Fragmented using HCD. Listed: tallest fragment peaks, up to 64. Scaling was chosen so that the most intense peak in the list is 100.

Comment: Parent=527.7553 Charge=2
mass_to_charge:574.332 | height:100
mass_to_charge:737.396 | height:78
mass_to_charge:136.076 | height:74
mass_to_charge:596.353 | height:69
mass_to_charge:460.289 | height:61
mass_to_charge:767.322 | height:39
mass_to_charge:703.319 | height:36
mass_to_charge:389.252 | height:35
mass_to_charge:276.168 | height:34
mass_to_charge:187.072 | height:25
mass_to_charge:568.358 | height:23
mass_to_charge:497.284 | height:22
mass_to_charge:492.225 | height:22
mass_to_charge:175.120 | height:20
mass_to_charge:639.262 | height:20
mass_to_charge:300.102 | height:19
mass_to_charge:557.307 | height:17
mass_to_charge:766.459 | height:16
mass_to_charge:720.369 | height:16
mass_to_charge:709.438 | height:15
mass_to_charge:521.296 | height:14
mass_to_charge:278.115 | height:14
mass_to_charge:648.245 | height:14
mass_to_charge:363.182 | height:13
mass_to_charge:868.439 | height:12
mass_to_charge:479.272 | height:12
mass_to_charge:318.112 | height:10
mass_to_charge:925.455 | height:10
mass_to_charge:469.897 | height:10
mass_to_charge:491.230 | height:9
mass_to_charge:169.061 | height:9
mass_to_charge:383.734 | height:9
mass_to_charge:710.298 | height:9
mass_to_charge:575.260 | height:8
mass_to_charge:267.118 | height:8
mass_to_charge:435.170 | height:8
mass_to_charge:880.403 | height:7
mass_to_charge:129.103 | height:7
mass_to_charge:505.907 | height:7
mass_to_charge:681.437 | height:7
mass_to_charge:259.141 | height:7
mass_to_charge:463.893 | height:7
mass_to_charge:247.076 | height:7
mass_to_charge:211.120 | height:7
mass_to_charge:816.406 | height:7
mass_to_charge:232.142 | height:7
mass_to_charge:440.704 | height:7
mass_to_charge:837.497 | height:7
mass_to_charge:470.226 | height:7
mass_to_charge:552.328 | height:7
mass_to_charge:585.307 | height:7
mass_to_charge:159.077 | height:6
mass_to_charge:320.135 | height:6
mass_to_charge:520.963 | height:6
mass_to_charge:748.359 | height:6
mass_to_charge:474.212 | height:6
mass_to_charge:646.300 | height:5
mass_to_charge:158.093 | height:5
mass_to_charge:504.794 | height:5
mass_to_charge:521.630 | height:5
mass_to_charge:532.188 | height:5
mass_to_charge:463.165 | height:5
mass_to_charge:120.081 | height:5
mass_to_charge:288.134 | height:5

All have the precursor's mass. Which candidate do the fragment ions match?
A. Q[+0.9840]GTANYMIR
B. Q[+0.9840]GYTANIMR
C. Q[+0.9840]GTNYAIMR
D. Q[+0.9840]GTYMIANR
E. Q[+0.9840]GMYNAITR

E, sequence Q[+0.9840]GMYNAITR.

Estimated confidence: almost certain, 99%
Assigned peaks:
136.076 → imm. Y
158.093 → y(1)-NH3
159.077 → a(2)
169.061 → b(2)-H2O
175.120 → y(1)
187.072 → b(2)
259.141 → y(2)-NH3
276.168 → y(2)
278.115 → internal YN
300.102 → b(3)-H2O
318.112 → b(3)
389.252 → y(3)
460.289 → y(4)
463.165 → b(4)-H2O
557.307 → y(5)-NH3
574.332 → y(5)
648.245 → b(6)-H2O
720.369 → y(6)-NH3
737.396 → y(6)
868.439 → y(7)
925.455 → y(8)